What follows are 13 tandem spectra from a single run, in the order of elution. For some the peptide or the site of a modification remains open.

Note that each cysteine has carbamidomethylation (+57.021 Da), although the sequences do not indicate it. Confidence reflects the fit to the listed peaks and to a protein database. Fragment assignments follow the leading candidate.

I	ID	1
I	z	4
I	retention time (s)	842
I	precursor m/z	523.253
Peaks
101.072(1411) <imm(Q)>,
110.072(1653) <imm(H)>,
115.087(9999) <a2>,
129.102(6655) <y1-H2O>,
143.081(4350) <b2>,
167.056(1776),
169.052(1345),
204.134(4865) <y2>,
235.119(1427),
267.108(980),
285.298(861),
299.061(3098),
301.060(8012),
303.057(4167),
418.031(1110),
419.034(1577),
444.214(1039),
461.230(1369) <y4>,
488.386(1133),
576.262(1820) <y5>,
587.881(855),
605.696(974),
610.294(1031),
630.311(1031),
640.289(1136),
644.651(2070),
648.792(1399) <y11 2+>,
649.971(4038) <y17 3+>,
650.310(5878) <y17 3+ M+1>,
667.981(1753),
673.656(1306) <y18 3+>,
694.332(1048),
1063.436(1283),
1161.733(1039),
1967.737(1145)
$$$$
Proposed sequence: AAGSKEHIPHTEQQDQEGK (probable, 90%)
Calculated monoisotopic mass: 2088.9825 Da
Backbone bonds with an ion: 6 of 18
Protein match: SPARC-like protein 1 (Sparcl1, P70663)
Taxon: Mus musculus
Precursor neutral mass: 2088.983 Da

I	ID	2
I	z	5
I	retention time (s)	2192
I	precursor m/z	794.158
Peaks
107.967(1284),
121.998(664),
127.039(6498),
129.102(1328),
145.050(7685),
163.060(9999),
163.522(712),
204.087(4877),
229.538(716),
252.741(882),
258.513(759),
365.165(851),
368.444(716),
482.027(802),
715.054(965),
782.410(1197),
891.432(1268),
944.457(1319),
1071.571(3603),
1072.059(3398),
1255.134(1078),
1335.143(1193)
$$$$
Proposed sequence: not identified
Precursor neutral mass: 3965.754 Da

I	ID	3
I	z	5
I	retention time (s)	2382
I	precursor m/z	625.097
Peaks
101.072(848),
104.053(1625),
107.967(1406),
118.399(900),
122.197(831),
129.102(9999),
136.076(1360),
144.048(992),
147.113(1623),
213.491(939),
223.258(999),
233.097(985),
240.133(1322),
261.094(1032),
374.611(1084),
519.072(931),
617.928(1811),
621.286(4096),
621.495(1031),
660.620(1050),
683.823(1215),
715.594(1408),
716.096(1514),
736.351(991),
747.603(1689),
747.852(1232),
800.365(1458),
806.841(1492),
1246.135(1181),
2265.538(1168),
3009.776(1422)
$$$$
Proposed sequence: not identified
Precursor neutral mass: 3120.449 Da

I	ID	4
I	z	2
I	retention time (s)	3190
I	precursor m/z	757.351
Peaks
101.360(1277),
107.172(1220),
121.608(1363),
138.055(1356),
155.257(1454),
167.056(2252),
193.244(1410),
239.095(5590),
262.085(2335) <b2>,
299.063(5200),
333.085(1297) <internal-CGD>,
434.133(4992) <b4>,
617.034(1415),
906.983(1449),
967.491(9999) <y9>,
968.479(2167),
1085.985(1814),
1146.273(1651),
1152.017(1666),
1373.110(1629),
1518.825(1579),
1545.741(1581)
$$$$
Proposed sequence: TCGDIPELEHGSAK (possible, 60%)
Precursor neutral mass: 1512.687 Da

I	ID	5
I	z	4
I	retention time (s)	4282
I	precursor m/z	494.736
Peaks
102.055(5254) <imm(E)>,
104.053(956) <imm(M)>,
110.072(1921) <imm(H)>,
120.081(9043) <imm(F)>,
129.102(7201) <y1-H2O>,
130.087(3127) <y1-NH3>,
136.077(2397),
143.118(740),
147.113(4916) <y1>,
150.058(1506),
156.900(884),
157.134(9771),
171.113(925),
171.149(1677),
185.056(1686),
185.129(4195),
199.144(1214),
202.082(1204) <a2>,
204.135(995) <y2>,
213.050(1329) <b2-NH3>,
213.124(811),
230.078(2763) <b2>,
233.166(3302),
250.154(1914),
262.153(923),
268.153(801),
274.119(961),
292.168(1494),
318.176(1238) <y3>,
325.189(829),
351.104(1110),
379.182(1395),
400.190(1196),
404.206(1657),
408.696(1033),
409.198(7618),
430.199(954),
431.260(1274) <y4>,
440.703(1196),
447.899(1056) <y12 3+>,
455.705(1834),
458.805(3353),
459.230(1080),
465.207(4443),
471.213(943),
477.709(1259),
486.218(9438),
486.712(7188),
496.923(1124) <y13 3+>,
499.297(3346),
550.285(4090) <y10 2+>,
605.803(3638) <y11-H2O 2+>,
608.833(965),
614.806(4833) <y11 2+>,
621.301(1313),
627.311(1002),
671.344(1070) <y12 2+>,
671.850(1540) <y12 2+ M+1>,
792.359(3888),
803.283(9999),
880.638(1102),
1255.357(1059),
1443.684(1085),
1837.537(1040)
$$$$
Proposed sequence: DNEEFLESNKMHAINGK (confident, 99%)
Calculated monoisotopic mass: 1974.9105 Da
Backbone bonds with an ion: 9 of 16
Protein match: Ceruloplasmin (Cp, Q61147)
Taxon: Mus musculus
Precursor neutral mass: 1974.915 Da

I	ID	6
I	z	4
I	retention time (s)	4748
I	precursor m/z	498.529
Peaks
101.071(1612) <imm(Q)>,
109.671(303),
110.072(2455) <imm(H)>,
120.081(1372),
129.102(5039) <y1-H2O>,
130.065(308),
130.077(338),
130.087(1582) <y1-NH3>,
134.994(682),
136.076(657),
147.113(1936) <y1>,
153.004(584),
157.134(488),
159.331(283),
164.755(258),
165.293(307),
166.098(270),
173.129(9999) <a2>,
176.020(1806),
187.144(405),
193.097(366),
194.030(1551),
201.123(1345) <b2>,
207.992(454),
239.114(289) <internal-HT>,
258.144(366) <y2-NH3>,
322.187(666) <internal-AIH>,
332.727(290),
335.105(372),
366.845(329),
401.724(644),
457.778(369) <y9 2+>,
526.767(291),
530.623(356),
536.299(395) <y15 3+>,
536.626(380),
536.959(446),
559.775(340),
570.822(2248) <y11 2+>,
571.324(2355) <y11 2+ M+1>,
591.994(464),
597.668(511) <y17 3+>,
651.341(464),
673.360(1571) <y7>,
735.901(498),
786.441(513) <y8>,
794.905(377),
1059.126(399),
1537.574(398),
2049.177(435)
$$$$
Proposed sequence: TVAIHTLDPEKLGQGGVQK (probable, 90%)
Calculated monoisotopic mass: 1990.0847 Da
Backbone bonds with an ion: 7 of 18
Protein match: Complement C3 (C3, P01027)
Taxon: Mus musculus
Precursor neutral mass: 1990.087 Da

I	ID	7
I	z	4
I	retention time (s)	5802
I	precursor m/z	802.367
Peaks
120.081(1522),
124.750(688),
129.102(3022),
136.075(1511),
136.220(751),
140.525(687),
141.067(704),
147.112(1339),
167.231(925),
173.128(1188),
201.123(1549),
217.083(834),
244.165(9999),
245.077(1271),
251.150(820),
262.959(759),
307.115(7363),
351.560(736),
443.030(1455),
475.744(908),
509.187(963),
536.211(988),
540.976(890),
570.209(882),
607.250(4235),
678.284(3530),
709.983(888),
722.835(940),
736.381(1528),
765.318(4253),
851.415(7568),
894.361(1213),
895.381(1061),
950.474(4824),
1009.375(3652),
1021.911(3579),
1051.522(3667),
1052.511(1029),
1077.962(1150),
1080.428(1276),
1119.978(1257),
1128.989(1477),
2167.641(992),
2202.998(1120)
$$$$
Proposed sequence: unknown
Precursor neutral mass: 3205.439 Da

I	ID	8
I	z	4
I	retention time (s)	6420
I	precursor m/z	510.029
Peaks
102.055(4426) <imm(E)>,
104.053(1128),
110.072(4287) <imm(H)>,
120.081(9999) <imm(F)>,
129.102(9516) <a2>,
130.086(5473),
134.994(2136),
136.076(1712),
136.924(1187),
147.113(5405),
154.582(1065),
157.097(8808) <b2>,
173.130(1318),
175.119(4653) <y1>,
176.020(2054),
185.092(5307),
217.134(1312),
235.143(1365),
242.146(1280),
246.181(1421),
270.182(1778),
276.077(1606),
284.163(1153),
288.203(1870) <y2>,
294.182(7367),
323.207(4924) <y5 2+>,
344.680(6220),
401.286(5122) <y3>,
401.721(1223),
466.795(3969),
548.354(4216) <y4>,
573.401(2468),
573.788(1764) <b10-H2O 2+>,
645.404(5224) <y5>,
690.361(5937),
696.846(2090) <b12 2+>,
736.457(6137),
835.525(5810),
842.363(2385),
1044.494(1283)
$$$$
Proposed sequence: GVVHHEKETFLDPFILR (probable, 90%)
Calculated monoisotopic mass: 2036.0843 Da
Backbone bonds with an ion: 6 of 16
Protein match: Receptor-type tyrosine-protein phosphatase gamma (Ptprg, Q05909)
Taxon: Mus musculus
Precursor neutral mass: 2036.087 Da

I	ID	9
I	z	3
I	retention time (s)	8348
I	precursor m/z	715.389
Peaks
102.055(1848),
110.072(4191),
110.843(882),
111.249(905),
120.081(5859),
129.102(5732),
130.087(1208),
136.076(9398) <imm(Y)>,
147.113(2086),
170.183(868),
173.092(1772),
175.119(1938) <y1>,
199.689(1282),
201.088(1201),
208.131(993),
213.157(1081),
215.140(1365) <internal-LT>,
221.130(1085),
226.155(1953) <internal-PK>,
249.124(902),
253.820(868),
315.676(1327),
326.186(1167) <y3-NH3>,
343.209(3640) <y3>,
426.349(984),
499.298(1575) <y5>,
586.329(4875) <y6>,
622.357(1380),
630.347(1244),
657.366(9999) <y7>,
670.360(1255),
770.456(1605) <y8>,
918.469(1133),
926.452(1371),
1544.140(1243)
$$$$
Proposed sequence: SSPKPWIYLTSNLASGVPAR (probable, 90%)
Calculated monoisotopic mass: 2143.1426 Da
Backbone bonds with an ion: 6 of 19
Protein match: Immunoglobulin kappa variable 4-68 (Igkv4-68, A0A0B4J1I7)
Taxon: Mus musculus
Precursor neutral mass: 2143.145 Da

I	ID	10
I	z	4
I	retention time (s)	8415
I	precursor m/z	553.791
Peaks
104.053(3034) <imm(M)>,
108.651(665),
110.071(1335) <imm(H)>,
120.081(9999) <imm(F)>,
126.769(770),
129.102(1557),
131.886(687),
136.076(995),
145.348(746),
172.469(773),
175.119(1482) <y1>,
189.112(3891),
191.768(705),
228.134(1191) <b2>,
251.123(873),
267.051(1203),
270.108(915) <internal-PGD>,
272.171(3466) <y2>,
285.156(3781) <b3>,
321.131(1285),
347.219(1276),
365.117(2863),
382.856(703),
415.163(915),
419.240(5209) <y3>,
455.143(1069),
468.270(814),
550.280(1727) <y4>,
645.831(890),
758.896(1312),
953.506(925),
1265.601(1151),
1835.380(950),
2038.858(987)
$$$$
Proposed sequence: LNGLPIEKHPFPGDFMFPR (probable, 90%)
Calculated monoisotopic mass: 2211.1299 Da
Backbone bonds with an ion: 6 of 18
Protein match: Neural cell adhesion molecule L1-like protein (Chl1, P70232)
Taxon: Mus musculus
Precursor neutral mass: 2211.135 Da

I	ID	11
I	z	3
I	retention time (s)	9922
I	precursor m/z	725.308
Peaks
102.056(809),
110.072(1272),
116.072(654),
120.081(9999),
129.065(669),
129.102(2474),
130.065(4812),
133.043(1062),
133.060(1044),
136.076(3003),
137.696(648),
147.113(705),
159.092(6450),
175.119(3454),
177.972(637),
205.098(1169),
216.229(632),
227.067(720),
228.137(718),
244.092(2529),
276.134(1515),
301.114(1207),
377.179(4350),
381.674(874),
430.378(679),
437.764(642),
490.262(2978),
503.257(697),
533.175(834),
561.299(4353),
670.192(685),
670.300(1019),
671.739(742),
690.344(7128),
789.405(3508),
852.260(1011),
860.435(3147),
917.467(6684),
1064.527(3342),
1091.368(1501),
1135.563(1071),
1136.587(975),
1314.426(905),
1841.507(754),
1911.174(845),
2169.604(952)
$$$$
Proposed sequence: no confident match
Precursor neutral mass: 2172.902 Da

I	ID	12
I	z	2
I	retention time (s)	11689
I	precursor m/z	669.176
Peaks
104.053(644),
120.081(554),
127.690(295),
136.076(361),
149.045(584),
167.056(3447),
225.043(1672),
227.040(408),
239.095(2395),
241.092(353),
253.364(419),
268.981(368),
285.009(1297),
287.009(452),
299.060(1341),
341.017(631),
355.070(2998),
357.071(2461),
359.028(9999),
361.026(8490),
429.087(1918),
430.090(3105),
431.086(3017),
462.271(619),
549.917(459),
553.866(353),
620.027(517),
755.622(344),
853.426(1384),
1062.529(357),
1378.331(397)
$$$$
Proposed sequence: no peptide assigned
Precursor neutral mass: 1336.337 Da

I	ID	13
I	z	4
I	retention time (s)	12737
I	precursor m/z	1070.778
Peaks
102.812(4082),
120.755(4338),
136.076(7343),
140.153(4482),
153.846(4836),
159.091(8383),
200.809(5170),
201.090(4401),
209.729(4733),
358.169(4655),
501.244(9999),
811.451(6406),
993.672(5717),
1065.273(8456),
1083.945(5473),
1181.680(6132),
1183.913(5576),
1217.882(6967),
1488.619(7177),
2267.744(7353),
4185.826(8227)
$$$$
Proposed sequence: no confident match
Precursor neutral mass: 4279.083 Da

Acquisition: The sample under study is from Mus musculus. Sample conditions: material: cerebrospinal fluid; time: adult. The proteins had been digested by trypsin. Peptides were fragmented with HCD and the spectra were recorded on Q Exactive.